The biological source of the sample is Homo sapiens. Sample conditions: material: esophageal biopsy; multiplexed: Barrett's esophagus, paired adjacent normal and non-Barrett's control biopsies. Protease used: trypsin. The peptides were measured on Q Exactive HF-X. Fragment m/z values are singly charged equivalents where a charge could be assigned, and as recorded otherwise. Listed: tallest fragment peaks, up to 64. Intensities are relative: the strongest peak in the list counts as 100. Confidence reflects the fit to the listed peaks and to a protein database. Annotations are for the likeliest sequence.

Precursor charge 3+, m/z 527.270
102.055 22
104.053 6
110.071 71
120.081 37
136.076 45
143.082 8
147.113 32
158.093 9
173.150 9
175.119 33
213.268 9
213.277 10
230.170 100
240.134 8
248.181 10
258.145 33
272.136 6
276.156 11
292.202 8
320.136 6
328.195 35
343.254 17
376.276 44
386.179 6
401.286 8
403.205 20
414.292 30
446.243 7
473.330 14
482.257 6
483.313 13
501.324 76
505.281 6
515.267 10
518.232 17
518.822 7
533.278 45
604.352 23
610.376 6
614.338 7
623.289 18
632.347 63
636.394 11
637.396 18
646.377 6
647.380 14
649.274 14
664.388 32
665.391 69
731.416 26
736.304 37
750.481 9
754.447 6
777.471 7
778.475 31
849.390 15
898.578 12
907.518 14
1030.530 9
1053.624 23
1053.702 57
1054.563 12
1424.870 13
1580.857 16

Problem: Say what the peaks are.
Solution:
imm(M) 104.053
y1-NH3 158.093
y1 175.119
whole tag 230.170
y2-NH3 272.136
y3-NH3 386.179
y3 403.205
b2 446.243
a3 505.281
b3-H2O 515.267
y4 518.232
b3 533.278
a4 604.352
b4-H2O 614.338
b4 632.347
y5 649.274
b5 731.416
y6 736.304
y7 849.390

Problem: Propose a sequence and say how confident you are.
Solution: (tmt)-DTSVVLSMDNNR
Probability correct: 0.99

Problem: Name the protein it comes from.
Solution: Keratin, type II cytoskeletal 75 (KRT75, O95678), residues 301 to 312; number of other genes with the same peptide: 8.